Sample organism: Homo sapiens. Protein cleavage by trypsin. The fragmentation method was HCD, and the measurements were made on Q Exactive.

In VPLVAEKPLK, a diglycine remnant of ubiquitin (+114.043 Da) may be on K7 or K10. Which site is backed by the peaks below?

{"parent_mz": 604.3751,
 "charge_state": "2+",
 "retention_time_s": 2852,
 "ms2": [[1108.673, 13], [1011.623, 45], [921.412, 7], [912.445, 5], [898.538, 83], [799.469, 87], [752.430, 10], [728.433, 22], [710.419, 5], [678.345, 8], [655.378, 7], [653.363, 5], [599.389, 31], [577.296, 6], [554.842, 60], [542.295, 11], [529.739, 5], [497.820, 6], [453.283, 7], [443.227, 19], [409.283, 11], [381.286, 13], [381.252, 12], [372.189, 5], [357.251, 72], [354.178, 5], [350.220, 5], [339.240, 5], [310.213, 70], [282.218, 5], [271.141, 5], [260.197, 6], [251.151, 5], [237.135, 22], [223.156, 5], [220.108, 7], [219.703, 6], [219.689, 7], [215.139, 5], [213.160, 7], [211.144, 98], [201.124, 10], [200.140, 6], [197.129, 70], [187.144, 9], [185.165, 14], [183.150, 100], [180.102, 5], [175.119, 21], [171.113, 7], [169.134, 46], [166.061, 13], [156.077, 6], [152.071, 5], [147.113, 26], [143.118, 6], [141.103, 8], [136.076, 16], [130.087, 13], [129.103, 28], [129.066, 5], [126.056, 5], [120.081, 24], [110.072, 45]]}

Position of the modification: K7. Written out: VPLVAEK(+114.04)PLK. For y1 at 147.113, y2 at 260.197 and y3 at 357.251, K7 gives a match and placement on K10 gives none.

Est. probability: 0.99
Annotation: 129.10 -> y1-H2O, 130.09 -> y1-NH3, 143.12 -> int VA-CO, 147.11 -> y1, 169.13 -> a2, 171.11 -> int VA, 183.15 -> int PL-CO, 185.17 -> int LV-CO, 197.13 -> b2, 211.14 -> int PL, 213.16 -> int LV, 260.20 -> y2, 282.22 -> a3, 310.21 -> b3, 339.24 -> y3-H2O, 354.18 -> int EK(+114.04)-H2O, 357.25 -> y3, 372.19 -> int EK(+114.04), 381.25 -> int PLVA, 381.29 -> a4, 409.28 -> b4, 443.23 -> int AEK(+114.04), 453.28 -> int K(+114.04)PL, 542.30 -> int VAEK(+114.04), 554.84 -> y9^2, 599.39 -> y4, 710.42 -> y5-H2O, 728.43 -> y5, 752.43 -> int PLVAEK(+114.04), 799.47 -> y6, 898.54 -> y7, 1011.62 -> y8, 1108.67 -> y9